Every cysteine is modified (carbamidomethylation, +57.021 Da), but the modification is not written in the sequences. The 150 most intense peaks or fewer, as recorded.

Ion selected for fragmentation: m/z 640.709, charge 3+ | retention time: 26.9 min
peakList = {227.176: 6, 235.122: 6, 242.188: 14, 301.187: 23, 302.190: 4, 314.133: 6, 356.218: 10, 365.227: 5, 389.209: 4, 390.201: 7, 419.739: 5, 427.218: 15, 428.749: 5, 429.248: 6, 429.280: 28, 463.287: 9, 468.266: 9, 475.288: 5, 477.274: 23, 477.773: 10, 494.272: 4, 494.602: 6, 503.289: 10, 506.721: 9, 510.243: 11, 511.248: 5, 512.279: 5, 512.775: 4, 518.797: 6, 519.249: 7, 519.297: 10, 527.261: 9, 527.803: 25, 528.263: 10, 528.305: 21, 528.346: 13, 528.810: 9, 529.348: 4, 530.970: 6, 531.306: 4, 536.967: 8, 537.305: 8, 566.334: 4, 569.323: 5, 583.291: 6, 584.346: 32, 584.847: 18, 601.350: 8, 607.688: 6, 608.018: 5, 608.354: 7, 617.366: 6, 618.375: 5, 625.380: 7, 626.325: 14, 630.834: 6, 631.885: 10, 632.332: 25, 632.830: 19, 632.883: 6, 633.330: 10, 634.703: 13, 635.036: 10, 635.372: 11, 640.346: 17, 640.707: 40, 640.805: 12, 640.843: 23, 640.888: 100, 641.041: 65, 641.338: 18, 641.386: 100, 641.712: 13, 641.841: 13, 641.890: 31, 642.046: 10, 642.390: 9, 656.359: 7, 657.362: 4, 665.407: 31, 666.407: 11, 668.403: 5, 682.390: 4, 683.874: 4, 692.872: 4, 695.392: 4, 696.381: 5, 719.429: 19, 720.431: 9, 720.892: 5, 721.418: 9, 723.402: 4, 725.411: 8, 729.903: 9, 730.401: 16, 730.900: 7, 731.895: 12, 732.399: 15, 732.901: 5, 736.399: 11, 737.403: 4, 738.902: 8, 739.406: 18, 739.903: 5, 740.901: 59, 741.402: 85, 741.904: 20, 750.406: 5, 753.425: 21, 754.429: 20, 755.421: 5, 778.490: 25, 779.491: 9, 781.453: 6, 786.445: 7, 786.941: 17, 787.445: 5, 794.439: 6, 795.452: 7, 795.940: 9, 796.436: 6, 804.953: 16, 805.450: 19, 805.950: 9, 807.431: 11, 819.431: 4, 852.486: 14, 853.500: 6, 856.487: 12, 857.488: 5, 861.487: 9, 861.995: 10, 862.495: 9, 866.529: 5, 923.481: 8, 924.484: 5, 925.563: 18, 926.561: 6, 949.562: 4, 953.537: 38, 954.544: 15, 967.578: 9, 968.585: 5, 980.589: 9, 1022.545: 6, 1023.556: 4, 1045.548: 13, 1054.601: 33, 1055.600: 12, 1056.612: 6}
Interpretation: VVLKPSELTPHTSSIIAK (99%)
Mods: none
Formula: C87H150N22O26
Calculated mass: 1919.1092 Da
Share of listed intensity explained: 46%
Bonds covered: 12 of 17
Residues the ladder does not order: P5-E7, T12-S13, I16-K18
Fragment assignments:
int(LK)	242.188
y6-NH3++	301.187
int(PSE)	314.133
y8-H2O++	419.739
int(PSEL)	427.218
y8++	428.749
y9-H2O++	468.266
b9-H2O++	475.288
y9++	477.274
y9++ 13C	477.773
y10-H2O++	518.797
y10++	527.803
int(PSELT)	528.263
y10++ 13C	528.305
y10++ 13C2	528.810
y15+++	536.967
y15+++ 13C	537.305
y11++	584.346
y11++ 13C	584.847
b11++	601.350
y17+++	607.688
y17+++ 13C	608.018
y17+++ 13C2	608.354
parent-H2O+++	634.703
parent-H2O+++ 13C	635.036
parent-H2O+++ 13C2	635.372
parent+++	640.707
y13-NH3++	683.874
b13++	695.392
y7+	719.429
y7+ 13C	720.431
b14-H2O++	729.903
b14-NH3++	730.401
b14-NH3++ 13C	730.900
y14-H2O++	731.895
y14-NH3++	732.399
y14-NH3++ 13C	732.901
b14++	738.902
y14++	740.901
y14++ 13C	741.402
y14++ 13C2	741.904
b15-H2O++	786.445
b15-NH3++	786.941
b15-NH3++ 13C	787.445
b15++	795.452
y15-H2O++	795.940
y15-H2O++ 13C	796.436
y15++	804.953
y15++ 13C	805.450
y15++ 13C2	805.950
y16-H2O++	852.486
y8+	856.487
y8+ 13C	857.488
y16++	861.487
y16++ 13C	861.995
y16++ 13C2	862.495
b8+	866.529
b9-H2O+	949.562
y9+	953.537
y9+ 13C	954.544
b9+	967.578
b9+ 13C	968.585
y10+	1054.601
y10+ 13C	1055.600
y10+ 13C2	1056.612
Further peaks fit a co-eluting peptide: IIEFLHVKPGK (2+, m/z 640.89): b2+ 227.176, b3+ 356.218, y4+ 429.280, b4+ 503.289, y5+ 528.346, y6+ 665.407, b6+ 753.425, y7+ 778.490, y8+ 925.563, b8+ 980.589

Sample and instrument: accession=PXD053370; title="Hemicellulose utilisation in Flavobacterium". The analysed material came from Flavobacterium sp. F52. Sample details: strain: DSM2064 (UW101); material: whole cells; medium: minimal A medium with xyloglucan. Peptides were produced with trypsin as the protease. Instrument | Orbitrap Fusion.